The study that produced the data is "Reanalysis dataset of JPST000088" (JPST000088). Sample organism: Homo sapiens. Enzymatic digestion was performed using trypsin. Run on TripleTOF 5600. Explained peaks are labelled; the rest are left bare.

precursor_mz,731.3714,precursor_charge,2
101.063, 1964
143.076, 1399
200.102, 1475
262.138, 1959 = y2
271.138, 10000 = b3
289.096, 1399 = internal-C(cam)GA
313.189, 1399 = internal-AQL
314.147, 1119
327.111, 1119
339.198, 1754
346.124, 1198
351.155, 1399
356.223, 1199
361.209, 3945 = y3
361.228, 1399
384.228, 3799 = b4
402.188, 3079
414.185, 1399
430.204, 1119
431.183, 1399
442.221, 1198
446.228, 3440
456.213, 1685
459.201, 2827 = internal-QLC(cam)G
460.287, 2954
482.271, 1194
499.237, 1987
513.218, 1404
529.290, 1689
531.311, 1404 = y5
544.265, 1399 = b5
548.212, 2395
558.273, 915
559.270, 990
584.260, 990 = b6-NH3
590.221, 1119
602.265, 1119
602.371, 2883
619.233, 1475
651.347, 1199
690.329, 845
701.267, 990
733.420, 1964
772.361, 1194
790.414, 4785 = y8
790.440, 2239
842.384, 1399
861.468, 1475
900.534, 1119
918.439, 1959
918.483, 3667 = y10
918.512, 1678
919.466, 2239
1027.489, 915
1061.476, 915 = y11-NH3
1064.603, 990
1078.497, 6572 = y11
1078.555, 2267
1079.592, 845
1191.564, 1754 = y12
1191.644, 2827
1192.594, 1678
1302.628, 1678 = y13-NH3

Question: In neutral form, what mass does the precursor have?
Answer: Result 1460.728 Da; calc: (m/z − 1.00728) × 2.

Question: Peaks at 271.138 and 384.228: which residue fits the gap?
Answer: The difference is 113.090, which corresponds to leucine or isoleucine (L/I), residue mass 113.084.

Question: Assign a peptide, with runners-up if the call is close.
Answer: AAQLC(cam)GAGMAAVVDK
Est. probability: 99%

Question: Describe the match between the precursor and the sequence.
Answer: m/z (calc) = 731.3631; error = +11.4 ppm.

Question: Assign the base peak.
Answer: For m/z 271.138, the assignment is b3: the first 3 residues (AAQ), charge 1+.

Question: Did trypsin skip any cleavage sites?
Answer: Zero.